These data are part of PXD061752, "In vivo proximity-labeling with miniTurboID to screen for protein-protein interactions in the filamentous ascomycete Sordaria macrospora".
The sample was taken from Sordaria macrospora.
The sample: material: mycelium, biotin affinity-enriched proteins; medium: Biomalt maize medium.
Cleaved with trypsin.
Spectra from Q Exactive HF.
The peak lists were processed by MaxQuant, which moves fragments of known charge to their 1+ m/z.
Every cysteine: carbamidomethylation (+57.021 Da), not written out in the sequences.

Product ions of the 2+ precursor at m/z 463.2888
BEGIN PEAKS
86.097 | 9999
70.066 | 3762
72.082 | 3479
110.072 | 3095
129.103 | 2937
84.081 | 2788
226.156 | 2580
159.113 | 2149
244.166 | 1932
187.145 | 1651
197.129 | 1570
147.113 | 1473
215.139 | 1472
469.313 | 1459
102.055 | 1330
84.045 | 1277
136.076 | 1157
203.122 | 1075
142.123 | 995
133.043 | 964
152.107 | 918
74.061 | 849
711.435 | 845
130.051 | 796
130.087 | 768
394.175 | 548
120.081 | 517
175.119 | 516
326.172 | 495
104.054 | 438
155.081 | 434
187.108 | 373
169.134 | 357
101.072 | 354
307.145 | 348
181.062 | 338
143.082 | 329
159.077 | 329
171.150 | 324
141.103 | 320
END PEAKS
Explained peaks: 70.07: imm(P), 74.06: imm(T), 84.05: imm(E-H2O), 84.08: imm(K-NH3), 86.10: imm(L/I), 102.06: imm(E), 129.10: y1-H2O, 130.09: y1-NH3, 147.11: y1, 187.15: a2, 197.13: b2-H2O, 215.14: b2, 226.16: y2-H2O, 244.17: y2, 326.17: b3-H2O, 469.31: y4, 711.44: y6
Possible identities: {"LTELPKPK": 0.98}
Formula: C43H76N10O12; Calculated mass: 924.5644 Da; Cleavages seen: 4 of 7; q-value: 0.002; Protein: Uncharacterized protein (SMACR_08461, A0A8S8ZEN4); Protein positions: 341-348; Order not fixed by the main ion series: L1-T2, E3-L4, P5-K6